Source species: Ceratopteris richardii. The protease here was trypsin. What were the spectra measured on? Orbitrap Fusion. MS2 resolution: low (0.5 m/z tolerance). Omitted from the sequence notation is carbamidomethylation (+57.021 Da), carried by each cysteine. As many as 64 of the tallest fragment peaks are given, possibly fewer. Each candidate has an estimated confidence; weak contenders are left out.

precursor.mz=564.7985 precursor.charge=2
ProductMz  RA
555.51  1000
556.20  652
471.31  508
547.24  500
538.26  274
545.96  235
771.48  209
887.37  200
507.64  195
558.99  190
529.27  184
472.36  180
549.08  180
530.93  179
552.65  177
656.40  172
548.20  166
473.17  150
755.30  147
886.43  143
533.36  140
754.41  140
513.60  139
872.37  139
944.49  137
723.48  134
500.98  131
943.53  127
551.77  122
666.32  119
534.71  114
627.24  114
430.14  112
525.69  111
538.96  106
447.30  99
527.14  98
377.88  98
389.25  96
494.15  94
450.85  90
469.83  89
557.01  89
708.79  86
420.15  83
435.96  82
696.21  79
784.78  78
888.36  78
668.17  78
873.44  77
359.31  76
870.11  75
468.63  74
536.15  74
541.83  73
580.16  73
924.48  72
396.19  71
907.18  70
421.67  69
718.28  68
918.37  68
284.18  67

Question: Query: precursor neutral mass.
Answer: By the relation M = (m/z − 1.00728) × 2, M is 1127.582 Da.

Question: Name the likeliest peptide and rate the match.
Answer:
#1 ANATDPAVLEK [confident]

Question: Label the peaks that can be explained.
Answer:
389.25	y3+
656.40	y6+
771.48	y7+
872.37	y8+
943.53	y9+
529.27	y10++
471.31	y4-NH3+
754.41	y7-NH3+
555.51	precursor-H2O++
472.36	y4-NH3+ isotope
873.44	y8+ isotope

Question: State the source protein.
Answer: Protein THYLAKOID FORMATION1, chloroplastic (KP509_33G011500, A0A8T2QP39), residues 224 to 234.

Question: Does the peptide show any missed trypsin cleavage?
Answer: The peptide contains none.

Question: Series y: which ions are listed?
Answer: y3, y6, y7, y8, y9 and y10.